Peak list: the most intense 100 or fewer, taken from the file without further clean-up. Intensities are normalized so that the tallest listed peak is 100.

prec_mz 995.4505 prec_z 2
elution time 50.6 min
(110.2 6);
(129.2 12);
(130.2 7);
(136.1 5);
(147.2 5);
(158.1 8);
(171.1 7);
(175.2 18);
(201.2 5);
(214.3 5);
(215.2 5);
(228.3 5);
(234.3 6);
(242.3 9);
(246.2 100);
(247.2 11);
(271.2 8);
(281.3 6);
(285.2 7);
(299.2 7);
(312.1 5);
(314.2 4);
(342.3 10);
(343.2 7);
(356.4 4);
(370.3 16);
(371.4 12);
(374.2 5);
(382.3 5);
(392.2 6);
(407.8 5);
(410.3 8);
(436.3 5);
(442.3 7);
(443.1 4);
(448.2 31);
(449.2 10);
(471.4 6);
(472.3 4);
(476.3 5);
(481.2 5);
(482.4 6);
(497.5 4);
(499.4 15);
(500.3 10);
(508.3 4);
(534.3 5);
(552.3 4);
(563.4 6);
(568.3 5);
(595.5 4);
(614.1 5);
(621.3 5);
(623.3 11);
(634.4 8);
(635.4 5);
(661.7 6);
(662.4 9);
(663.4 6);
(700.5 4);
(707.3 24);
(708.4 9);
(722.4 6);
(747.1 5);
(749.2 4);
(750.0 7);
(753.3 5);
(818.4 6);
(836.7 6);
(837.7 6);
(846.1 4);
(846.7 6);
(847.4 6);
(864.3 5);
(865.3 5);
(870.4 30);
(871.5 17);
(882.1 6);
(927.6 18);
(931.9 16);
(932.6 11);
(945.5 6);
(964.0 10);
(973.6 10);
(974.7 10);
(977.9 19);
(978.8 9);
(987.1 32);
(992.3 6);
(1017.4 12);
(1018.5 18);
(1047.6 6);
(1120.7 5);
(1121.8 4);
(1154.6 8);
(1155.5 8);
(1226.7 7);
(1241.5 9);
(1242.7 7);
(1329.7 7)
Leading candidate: KGLAEYSSHFYGSDSDAR
Chance of being right: 99%
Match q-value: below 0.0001
Observed mass: 1988.886 Da
Ions assigned: 110.2 -> immonium H | 136.1 -> immonium Y | 158.1 -> a2 or y1-NH3 | 175.2 -> y1 | 228.3 -> y2-H2O | 246.2 -> y2 | 271.2 -> a3 | 281.3 -> b3-H2O | 299.2 -> b3 | 342.3 -> a4 | 370.3 -> b4 | 448.2 -> y4 | 449.2 -> y4+i | 471.4 -> a5 | 482.4 -> b5-NH3 | 499.4 -> b5 | 563.4 -> y5 | 621.3 -> y11^2 | 634.4 -> a6 | 662.4 -> b6 | 707.3 -> y7 | 708.4 -> y7+i | 818.4 -> b8-H2O | 870.4 -> y8 | 871.5 -> y8+i | 931.9 -> y17^2 | 945.5 -> a9 | 973.6 -> b9 | 1017.4 -> y9 | 1120.7 -> b10 | 1121.8 -> b10+i | 1154.6 -> y10 | 1241.5 -> y11 | 1242.7 -> y11+i

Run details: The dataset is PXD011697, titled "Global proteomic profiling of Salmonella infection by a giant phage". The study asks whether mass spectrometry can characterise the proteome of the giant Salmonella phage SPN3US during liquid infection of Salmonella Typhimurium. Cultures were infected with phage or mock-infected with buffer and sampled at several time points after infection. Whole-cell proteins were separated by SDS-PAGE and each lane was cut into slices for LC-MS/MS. The proteins underwent trypsin digestion. The data come from Orbitrap Fusion Lumos. Fragment tolerance: 0.5 m/z.